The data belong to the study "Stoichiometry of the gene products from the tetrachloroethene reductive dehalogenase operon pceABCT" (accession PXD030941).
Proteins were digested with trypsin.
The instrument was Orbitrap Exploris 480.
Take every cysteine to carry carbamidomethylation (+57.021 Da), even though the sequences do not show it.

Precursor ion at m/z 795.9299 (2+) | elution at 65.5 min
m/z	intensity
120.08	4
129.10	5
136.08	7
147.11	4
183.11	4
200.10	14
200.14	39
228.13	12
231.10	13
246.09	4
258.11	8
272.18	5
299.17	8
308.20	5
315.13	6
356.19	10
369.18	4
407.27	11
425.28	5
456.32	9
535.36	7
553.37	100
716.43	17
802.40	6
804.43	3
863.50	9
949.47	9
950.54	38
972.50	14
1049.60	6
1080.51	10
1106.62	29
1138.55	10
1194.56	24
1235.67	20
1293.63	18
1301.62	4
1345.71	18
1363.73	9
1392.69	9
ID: NIQEGVSFYPPLVK [firm]
Mods: none
Calculated mass: 1589.8453 Da
Share of listed intensity explained: 68%
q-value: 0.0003
Residues whose order the peaks leave open: N1-I2, P11-V13
Peak assignments: 147.11 (y1) | 456.32 (y4) | 553.37 (y5) | 716.43 (y6) | 863.50 (y7) | 950.54 (y8) | 1049.60 (y9) | 1106.62 (y10) | 1235.67 (y11) | 1363.73 (y12) | 228.13 (b2) | 356.19 (b3) | 129.10 (y1-H2O) | 1345.71 (y12-H2O) | 200.14 (a2) | 258.11 (QE internal) | 308.20 (PPL internal) | 315.13 (QEG internal) | 407.27 (PPLV internal) | 120.08 (imm(F)) | 136.08 (imm(Y))